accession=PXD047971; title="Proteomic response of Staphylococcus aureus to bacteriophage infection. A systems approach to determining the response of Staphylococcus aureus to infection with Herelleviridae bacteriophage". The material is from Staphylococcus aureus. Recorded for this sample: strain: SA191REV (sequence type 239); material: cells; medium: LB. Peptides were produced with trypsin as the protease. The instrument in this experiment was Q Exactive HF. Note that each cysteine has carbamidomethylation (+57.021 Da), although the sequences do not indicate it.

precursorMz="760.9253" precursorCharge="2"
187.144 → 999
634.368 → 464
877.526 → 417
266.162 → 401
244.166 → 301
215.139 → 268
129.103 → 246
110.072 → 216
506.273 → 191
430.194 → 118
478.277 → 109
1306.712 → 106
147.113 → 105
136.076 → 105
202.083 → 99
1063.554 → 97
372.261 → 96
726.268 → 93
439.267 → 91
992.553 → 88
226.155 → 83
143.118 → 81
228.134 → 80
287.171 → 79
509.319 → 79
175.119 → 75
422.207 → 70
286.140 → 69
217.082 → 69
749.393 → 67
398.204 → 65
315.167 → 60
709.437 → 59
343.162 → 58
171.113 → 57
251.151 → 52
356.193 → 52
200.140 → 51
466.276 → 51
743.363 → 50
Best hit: TLSGGLDPASLHKPK - 99%
Mods: none; Matched intensity: 83%; Bond coverage: 8 of 14; Order taken from the database: T1-L2, S3-L6, P8-A9, S10-L11
Labelled peaks: y1 147.113, y2 244.166, y3 372.261, y4 509.319, y6 709.437, y8 877.526, y8++ 439.267, y9 992.553, y13 1306.712, b2 215.139, y1-H2O 129.103, y2-H2O 226.155, b5-H2O 398.204, a2 187.144, internal GL-CO 143.118, internal GL 171.113, internal SGG 202.083, internal GGL 228.134, internal LH 251.151, internal HK 266.162, internal GLD 286.140, internal LSGG 315.167, internal GGLD 343.162, internal SLHK 466.276, internal PASLH 506.273, internal PASLHK 634.368, Imm-H 110.072